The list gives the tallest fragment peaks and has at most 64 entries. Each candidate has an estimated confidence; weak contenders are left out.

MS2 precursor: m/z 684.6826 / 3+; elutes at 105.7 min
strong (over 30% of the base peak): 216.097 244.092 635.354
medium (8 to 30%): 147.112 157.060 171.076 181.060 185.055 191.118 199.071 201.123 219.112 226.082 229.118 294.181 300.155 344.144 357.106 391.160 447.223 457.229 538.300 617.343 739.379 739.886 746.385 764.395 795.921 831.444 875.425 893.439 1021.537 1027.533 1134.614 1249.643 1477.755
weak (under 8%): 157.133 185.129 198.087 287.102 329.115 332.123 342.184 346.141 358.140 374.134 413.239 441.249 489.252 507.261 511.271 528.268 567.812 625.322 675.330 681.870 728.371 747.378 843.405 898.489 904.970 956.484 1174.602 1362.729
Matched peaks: 147.112 -> y1 | 294.181 -> y2 | 441.249 -> y3 | 538.300 -> y4 | 635.354 -> y5 | 764.395 -> y6 | 893.439 -> y7 | 447.223 -> y7++ | 1021.537 -> y8 | 511.271 -> y8++ | 1134.614 -> y9 | 567.812 -> y9++ | 1249.643 -> y10 | 625.322 -> y10++ | 1362.729 -> y11 | 681.870 -> y11++ | 1477.755 -> y12 | 739.379 -> y12++ | 795.921 -> y13++ | 831.444 -> y14++ | 904.970 -> y15++ | 244.092 -> b2 | 391.160 -> b3 | 746.385 -> y6-H2O | 747.378 -> y6-NH3 | 875.425 -> y7-H2O | 226.082 -> b2-H2O | 374.134 -> b3-NH3 | 216.097 -> a2 | 157.133 -> AL-CO internal | 185.129 -> AL internal | 191.118 -> FA-CO internal | 201.123 -> LD-CO internal | 219.112 -> FA internal | 229.118 -> LD internal | 300.155 -> ALD internal | 344.144 -> DID internal | 413.239 -> ALDI internal | 457.229 -> LDID internal | 489.252 -> PPFF internal | 739.886 -> y12++ isotope
Ranking:
  NEFALDIDLKEEPPFFK (confidence 99%)
Mods: none
Explained intensity: 78%
Bonds covered: 15 of 16
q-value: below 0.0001
Protein: ABC transporter ATP-binding protein (IGS65_006535, A0AAX1K1R1)

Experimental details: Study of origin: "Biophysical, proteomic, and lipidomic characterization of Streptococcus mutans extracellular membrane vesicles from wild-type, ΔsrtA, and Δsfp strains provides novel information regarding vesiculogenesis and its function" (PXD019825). Source species: Streptococcus mutans serotype C. Experimental condition: material: cytoplasmic membrane; medium: Terleckyj defined medium; genotype: srtA deletion. Digest: trypsin. Mass spectrometer used: Q Exactive HF.